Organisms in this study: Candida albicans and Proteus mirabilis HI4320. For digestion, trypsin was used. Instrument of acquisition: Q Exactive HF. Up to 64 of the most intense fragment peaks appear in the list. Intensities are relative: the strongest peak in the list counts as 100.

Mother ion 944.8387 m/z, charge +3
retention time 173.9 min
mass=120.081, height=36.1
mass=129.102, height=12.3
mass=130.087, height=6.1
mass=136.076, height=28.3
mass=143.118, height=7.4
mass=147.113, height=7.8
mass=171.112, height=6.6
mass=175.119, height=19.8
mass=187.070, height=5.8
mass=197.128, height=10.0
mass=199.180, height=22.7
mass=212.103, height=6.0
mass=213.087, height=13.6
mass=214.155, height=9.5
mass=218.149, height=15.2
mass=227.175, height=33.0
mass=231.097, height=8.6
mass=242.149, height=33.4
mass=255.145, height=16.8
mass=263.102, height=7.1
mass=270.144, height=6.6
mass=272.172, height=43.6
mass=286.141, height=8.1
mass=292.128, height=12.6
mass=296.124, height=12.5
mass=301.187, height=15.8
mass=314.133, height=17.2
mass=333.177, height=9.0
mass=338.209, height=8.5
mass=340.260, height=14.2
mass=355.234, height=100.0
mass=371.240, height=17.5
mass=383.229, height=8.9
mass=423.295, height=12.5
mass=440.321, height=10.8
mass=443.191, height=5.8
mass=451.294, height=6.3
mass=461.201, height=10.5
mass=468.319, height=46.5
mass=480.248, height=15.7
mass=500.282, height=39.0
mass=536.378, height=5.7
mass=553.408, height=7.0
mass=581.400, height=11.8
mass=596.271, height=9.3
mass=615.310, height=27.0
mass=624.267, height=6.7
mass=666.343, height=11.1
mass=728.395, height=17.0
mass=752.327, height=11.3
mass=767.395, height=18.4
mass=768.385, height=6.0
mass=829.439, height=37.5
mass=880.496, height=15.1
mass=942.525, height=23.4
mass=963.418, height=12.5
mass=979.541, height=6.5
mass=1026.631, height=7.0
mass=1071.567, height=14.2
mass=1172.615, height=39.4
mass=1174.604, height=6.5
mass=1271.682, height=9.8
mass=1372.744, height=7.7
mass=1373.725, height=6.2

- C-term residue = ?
  Arginine, symbol R.

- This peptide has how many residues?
  It has 24 residues.

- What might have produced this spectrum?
  LLQLLPDTFYQQTVTEITLDEVPR, 0.99

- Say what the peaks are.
  355.234 (b3), 468.319 (b4), 272.172 (y2), 1172.615 (y10), 500.282 (y4), 829.439 (y7), 120.081 (imm(F)), 242.149 (int. LQ), 227.175 (b2), 136.076 (imm(Y)), 615.310 (y5), 942.525 (y8), 199.180 (a2), 175.119 (y1), 371.240 (y3), 314.133 (int. PDT), 728.395 (y6), 255.145 (y2-NH3), 1071.567 (y9), 213.087 (int. PD), 292.128 (int. YQ), 296.124 (int. PDT-H2O), 581.400 (b5), 752.327 (int. PDTFYQ), 440.321 (a4), 461.201 (int. PDTF), 197.128 (int. VP), 1271.682 (y11), 214.155 (int. LQ-CO), 231.097 (int. TE), 338.209 (b3-NH3), 553.408 (a5), 624.267 (int. PDTFY), 451.294 (b4-NH3)

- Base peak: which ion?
  The ion at m/z 355.234 is b3, corresponding to the first 3 residues (LLQ), charge 1+.

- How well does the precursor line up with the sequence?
  The calculated m/z equals 944.8392; accordingly, the error equals -0.5 ppm.

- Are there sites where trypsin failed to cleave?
  Zero.

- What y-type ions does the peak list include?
  y1, y2, y3, y4, y5, y6, y7, y8, y9, y10 and y11.